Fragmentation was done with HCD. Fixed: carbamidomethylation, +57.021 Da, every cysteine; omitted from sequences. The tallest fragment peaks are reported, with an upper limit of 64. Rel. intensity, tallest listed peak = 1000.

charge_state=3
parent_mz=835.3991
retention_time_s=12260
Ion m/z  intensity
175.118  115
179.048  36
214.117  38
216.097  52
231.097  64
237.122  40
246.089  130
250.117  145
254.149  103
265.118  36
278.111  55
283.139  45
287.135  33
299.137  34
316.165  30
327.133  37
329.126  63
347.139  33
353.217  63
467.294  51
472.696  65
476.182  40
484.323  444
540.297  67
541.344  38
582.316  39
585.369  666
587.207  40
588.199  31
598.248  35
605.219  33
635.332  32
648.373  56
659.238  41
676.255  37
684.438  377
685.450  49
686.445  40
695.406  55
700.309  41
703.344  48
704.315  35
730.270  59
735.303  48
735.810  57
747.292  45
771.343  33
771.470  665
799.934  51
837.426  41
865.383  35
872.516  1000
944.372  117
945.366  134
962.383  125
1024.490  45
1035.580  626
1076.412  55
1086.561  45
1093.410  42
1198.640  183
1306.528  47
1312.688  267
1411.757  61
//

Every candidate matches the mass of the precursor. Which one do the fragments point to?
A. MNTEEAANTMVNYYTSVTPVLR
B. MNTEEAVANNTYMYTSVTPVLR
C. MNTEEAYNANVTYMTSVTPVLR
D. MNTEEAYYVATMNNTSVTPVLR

A, which is MNTEEAANTMVNYYTSVTPVLR.

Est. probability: 99%
Ion assignments: y1 = 175.118, y4 = 484.323, y5 = 585.369, y6 = 684.438, y7 = 771.470, y8 = 872.516, y9 = 1035.580, y10 = 1198.640, y11 = 1312.688, y12 = 1411.757, b2 = 246.089, b3 = 347.139, b4 = 476.182, b5 = 605.219, b6 = 676.255, b7 = 747.292, b9 = 962.383, b10 = 1093.410, b12 = 1306.528, y4-17 = 467.294, b3-18 = 329.126, b5-18 = 587.207, b5-17 = 588.199, b6-17 = 659.238, b7-17 = 730.270, b9-18 = 944.372, b9-17 = 945.366, internal VN = 214.117, internal NT = 216.097, internal TE = 231.097, internal YT-28 = 237.122, internal NY-28 = 250.117, internal YT = 265.118, internal NY = 278.111, internal ANT = 287.135, internal YY-28 = 299.137, internal YY = 327.133